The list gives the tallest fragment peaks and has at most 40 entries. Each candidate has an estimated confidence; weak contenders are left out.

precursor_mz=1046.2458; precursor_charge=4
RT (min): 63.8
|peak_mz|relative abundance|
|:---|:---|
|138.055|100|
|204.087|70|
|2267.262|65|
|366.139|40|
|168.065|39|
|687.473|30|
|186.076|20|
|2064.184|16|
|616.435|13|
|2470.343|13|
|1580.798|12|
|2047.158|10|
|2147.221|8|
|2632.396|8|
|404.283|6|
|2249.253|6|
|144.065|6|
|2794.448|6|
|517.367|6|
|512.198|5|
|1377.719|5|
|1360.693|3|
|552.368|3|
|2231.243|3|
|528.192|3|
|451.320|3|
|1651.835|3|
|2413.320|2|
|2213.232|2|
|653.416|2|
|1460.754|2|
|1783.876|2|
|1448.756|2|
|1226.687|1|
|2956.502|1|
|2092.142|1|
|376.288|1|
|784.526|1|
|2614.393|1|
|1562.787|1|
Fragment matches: 138.06: HexNAc fragment, 204.09: HexNAc, 2267.26: Y1, 366.14: HexHexNAc, 168.07: HexNAc-2H2O, 687.47: b4, 186.08: HexNAc-H2O, 2064.18: Y0, 616.44: b3, 2470.34: Y2, 2632.40: Y3, 404.28: b1, 144.07: HexNAc fragment, 2794.45: Y4, 517.37: b2, 512.20: HexHexNAcFuc, 1377.72: y10, 1360.69: y10-NH3, 552.37: y2, 528.19: Hex2HexNAc, 451.32: y1, 2413.32: Y1+Fuc, 653.42: y3, 1448.76: y11, 1226.69: b9, 2956.50: Y5, 376.29: a1, 784.53: b5
Putative peptide: (tmtpro)-VLVAPPSEEANTTK(tmtpro), glycosylated (about 2118 Da of glycan, composition uncertain) (0.90)
Precursor neutral mass: 4180.954 Da

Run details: The sample was prepared from Rattus norvegicus. Recorded for this sample: material: hippocampus; time: young adult (8 weeks old at start); tmt mix: ethanol gavage and water gavage rats; fraction: 2. Proteins were proteolysed with trypsin. Which instrument? Q Exactive HF.